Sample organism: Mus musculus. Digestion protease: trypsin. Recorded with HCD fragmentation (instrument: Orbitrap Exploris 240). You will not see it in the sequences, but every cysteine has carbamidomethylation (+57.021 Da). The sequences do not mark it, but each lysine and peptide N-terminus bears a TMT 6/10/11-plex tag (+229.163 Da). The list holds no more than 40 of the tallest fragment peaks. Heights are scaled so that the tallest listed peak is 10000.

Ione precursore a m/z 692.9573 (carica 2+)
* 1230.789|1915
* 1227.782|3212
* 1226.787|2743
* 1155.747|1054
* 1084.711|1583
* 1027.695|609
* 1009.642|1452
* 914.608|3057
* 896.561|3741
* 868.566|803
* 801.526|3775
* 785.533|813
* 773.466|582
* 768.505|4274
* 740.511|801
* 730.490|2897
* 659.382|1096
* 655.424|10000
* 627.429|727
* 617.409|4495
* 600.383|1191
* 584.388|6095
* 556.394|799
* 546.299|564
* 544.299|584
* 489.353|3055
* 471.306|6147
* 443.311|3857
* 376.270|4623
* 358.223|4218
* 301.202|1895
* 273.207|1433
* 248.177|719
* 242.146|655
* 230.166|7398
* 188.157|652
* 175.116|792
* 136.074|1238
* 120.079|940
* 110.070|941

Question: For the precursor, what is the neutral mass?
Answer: 1383.900 Da; that is (m/z − 1.00728) times 2.

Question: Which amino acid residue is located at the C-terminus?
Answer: K = lysine.

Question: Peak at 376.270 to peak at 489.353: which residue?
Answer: A residue mass of 113.084, that of leucine or isoleucine (L/I), matches the observed gap of 113.083.

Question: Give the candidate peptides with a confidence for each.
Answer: AGILAIQLK
Probability correct: 99%

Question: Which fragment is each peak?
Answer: [(376.270, "y1 +K"), (489.353, "y2 +L"), (617.409, "y3 +Q"), (730.490, "y4 +I"), (801.526, "y5 +A"), (914.608, "y6 +L"), (1027.695, "y7 +I"), (1084.711, "y8 +G"), (301.202, "b1 +A"), (358.223, "b2 +G"), (471.306, "b3 +I"), (584.388, "b4 +L"), (655.424, "b5 +A"), (768.505, "b6 +I"), (896.561, "b7 +Q"), (1009.642, "b8 +L"), (600.383, "y3-NH3"), (273.207, "a1"), (443.311, "a3"), (556.394, "a4"), (627.429, "a5"), (740.511, "a6"), (868.566, "a7"), (242.146, "int(IQ)"), (230.166, "cleaved tag")]

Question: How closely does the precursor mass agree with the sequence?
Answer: theoretical_mz=692.9682; error=-15.8 ppm.

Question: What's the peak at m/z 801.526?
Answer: The annotation at m/z 801.526 is y5, which stands for the last 5 residues (AIQLK), charge 1+.